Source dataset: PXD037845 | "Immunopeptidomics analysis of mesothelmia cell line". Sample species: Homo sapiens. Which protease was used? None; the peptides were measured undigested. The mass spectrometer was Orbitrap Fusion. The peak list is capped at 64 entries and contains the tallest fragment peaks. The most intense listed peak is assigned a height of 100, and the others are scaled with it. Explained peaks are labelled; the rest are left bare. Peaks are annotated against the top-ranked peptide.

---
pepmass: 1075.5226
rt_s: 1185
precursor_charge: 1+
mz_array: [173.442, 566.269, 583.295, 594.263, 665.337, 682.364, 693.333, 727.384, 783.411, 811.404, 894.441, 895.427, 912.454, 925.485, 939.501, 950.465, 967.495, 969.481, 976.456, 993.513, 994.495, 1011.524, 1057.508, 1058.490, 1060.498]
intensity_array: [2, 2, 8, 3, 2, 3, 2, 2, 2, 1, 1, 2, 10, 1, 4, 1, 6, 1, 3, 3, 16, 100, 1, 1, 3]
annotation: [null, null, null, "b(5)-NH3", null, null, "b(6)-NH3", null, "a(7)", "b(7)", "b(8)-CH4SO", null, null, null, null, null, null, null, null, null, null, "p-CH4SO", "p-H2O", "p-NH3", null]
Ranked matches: {"RETSHVTM[Oxidation]V": 0.60}